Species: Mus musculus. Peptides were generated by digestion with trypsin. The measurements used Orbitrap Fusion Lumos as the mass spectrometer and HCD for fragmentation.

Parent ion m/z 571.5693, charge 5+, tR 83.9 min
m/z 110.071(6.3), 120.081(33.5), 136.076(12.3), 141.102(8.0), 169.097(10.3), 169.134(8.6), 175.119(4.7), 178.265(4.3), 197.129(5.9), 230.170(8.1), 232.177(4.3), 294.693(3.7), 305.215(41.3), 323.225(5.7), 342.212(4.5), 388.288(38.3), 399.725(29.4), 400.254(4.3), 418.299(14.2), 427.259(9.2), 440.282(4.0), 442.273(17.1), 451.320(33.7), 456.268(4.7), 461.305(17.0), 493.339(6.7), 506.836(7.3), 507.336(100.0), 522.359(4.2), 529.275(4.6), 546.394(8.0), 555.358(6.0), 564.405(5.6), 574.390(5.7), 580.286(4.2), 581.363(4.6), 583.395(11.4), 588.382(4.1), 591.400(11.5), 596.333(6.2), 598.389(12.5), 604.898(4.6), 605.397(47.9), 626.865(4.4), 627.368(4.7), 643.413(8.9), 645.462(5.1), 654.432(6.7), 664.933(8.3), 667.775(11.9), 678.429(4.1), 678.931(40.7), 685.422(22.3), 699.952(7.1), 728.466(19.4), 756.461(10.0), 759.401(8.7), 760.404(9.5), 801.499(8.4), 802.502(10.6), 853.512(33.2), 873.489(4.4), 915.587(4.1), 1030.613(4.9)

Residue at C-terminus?
It is lysine (K).

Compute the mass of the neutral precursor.
A neutral mass of 2852.810 Da follows from (m/z − 1.00728) × 5.

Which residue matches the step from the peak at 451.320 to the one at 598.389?
The residue mass of phenylalanine (F) is 147.068, which matches the gap of 147.069.

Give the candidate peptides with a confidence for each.
[TMTpro]-LYK[TMTpro]PVFVLK[TMTpro]PASFK[TMTpro] (99%)

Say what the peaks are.
451.32 y1
598.39 y2
685.42 y3
756.46 y4
853.51 y5
427.26 y5++
643.41 y6++
699.95 y7++
418.30 b1
581.36 b2
507.34 b3++
605.40 b5++
678.93 b6++
728.47 b7++
667.78 b9+++
141.10 int. PA-CO
169.10 int. PA
169.13 int. PV-CO
197.13 int. PV
546.39 int. LK[TMTpro]
645.46 int. VLK[TMTpro]
120.08 imm(F)
136.08 imm(Y)
305.22 intact tag

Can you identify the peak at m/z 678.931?
The peak at m/z 678.931 is b6++: the first 6 residues (LYKPVF), charge 2+.